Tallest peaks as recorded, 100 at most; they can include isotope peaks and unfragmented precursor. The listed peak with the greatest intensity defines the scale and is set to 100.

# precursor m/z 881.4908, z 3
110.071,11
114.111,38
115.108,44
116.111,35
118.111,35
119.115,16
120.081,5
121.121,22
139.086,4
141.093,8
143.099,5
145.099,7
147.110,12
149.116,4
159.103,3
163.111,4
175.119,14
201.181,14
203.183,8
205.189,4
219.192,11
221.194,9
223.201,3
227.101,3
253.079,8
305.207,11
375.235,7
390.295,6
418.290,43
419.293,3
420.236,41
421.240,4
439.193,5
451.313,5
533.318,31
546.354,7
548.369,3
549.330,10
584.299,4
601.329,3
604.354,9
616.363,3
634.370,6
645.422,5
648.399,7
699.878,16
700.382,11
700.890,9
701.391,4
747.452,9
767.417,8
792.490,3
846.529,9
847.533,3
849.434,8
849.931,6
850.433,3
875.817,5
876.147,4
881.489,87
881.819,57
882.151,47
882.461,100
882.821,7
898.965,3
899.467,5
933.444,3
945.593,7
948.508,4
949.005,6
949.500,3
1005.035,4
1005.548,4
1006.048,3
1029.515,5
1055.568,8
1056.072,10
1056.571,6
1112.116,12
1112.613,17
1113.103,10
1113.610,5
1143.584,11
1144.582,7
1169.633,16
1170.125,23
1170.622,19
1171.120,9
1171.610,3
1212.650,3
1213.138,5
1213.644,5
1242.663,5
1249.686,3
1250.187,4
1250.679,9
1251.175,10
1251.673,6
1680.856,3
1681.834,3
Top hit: (itraq8)-DITLVVPSDRVPLSNMPEISR
Assignment confidence: 0.99
Mods: an iTRAQ 8-plex tag on the N-terminus
Elemental formula: C108[13C]7H196N31[15N]O36S
Calculated mass: 2641.4416 Da
Intensity explained: 59%
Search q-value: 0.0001
From protein: Aminopeptidase (C7M84_007121, A0A3R7P3F9)
Location: 157-177
Protein's organism: Penaeus vannamei
Specificity: one end was not made by the enzyme
Fragment ions: 114.111: tag reporter; 115.108: tag reporter; 116.111: tag reporter; 118.111: tag reporter; 119.115: tag reporter; 121.121: tag reporter; 175.119: y1; 227.101: internal-PE; 375.235: y3; 420.236: b1; 421.240: b1 isotope; 533.318: b2; 584.299: y5-NH3; 601.329: y5; 616.363: b3-H2O; 634.370: b3; 699.878: y12 2+; 700.382: y12 2+ isotope; 700.890: y12 2+ 2nd isotope; 701.391: y12 2+ 3rd isotope; 747.452: b4; 846.529: b5; 847.533: b5 isotope; 849.434: y15 2+; 849.931: y15 2+ isotope; 850.433: y15 2+ 2nd isotope; 875.817: precursor-NH3 3+; 876.147: precursor-NH3 3+ isotope; 881.489: precursor 3+; 881.819: precursor 3+ isotope; 882.151: precursor 3+ 2nd isotope; 898.965: y16 2+; 899.467: y16 2+ isotope; 933.444: y8; 945.593: b6; 948.508: y17 2+; 949.005: y17 2+ isotope; 949.500: y17 2+ 2nd isotope; 1005.035: y18 2+; 1029.515: y9-NH3; 1055.568: y19 2+; 1056.072: y19 2+ isotope; 1056.571: y19 2+ 2nd isotope; 1112.116: y20 2+; 1112.613: y20 2+ isotope; 1143.584: y10; 1144.582: y10 isotope; 1242.663: y11; 1680.856: y15-NH3

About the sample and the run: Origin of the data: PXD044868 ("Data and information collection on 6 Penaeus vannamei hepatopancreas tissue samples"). The biological source of the sample is Penaeus vannamei. The sample: material: hepatopancreas; treatment: white spot syndrome virus infection; time: 12 h post infection. The proteins were cleaved with trypsin. The data come from Q Exactive HF.